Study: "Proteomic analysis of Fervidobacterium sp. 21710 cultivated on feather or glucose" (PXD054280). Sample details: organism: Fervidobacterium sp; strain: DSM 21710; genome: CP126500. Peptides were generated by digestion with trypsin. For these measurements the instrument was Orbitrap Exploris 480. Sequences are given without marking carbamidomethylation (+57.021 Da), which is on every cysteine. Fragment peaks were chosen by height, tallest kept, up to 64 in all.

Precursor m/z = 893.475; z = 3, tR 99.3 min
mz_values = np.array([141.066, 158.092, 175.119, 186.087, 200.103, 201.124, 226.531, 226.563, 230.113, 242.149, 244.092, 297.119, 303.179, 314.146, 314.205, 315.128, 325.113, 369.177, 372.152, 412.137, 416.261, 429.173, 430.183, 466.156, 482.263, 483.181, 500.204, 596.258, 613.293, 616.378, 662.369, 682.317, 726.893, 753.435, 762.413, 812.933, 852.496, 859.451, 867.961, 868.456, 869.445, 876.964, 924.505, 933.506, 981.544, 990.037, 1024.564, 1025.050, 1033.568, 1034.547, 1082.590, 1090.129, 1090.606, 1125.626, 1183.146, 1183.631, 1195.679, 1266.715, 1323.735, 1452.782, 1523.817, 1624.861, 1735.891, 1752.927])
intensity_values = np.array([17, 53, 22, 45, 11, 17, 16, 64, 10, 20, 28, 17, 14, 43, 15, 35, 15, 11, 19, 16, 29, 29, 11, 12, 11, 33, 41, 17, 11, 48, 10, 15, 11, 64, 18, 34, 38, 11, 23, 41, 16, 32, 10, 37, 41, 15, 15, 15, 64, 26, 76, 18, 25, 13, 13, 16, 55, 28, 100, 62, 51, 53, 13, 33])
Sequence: NAQDAISLIQTAEGALTEVHSILQR (prob. 99%)
Calculated mass: 2677.4035 Da; Share of listed intensity explained: 82%; Bond coverage: 21 of 24; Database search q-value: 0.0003
Interpreted peaks: {"158.09": "a2", "175.12": "y1", "186.09": "b2", "200.10": "internal-AQ", "201.12": "internal-IS", "230.11": "internal-QT", "242.15": "internal-IQ", "244.09": "internal-QD", "297.12": "b3-NH3", "303.18": "y2", "314.15": "b3", "314.21": "internal-ISL", "315.13": "internal-AQD", "416.26": "y3", "429.17": "b4", "483.18": "b5-NH3", "500.20": "b5", "613.29": "b6", "616.38": "y5", "662.37": "y12++", "682.32": "b7-H2O", "726.89": "y13++", "753.44": "y6", "762.41": "y14++", "812.93": "y15++", "852.50": "y7", "867.96": "y16-H2O++", "868.46": "y16-NH3++", "876.96": "y16++", "924.51": "y17-H2O++", "933.51": "y17++", "981.54": "y8", "1024.56": "y19-H2O++", "1025.05": "y19-NH3++", "1033.57": "y19++", "1082.59": "y9", "1125.63": "y21++", "1183.15": "y22++", "1195.68": "y10", "1266.72": "y11", "1323.74": "y12", "1452.78": "y13", "1523.82": "y14", "1624.86": "y15", "1735.89": "y16-NH3", "1752.93": "y16"}